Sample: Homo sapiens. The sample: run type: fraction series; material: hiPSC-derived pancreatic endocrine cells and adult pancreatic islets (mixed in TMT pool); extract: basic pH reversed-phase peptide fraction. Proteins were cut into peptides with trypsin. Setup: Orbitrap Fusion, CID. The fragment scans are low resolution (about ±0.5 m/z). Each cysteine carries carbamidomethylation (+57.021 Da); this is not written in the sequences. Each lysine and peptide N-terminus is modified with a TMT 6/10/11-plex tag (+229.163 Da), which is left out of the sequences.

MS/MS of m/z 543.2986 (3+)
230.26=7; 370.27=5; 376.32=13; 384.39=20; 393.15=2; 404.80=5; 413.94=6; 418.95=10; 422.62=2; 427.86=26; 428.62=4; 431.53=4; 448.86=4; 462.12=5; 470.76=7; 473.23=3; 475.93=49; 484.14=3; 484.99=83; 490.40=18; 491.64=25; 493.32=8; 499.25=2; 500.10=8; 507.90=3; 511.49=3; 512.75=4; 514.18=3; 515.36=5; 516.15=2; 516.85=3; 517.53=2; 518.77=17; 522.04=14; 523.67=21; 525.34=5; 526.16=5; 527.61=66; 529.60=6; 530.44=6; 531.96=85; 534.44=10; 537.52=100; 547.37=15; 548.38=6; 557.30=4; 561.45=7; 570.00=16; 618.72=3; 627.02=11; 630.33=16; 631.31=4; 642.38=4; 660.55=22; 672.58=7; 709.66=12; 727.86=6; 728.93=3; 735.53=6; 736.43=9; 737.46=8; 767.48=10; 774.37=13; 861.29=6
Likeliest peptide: DGIDHSNIGNK
Assignment confidence: very strong
Molecular formula: C63[13C]8H116N18[15N]2O23
Calculated mass: 1626.8731 Da
Precursor mass error: +0.5 ppm
Share of listed intensity explained: 52%
Bond coverage: 8 of 10
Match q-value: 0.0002
Protein match: RNA-binding protein 5 (RBM5, P52756)
Order not shown by the fragments: D1-I3
Interpreted peaks: 376.32 is y(1) | 490.40 is y(2) | 547.37 is y(3) | 660.55 is y(4) | 774.37 is y(5) | 500.10 is y(7)²⁺ | 557.30 is y(8)²⁺ | 515.36 is b(3) | 630.33 is b(4) | 767.48 is b(5) | 384.39 is b(5)²⁺ | 427.86 is b(6)²⁺ | 484.99 is b(7)²⁺ | 570.00 is b(9)²⁺ | 627.02 is b(10)²⁺ | 418.95 is b(6)-H2O²⁺ | 475.93 is b(7)-H2O²⁺ | 537.52 is precursor-H2O³⁺ | 548.38 is y(3) iso1 | 631.31 is b(4) iso1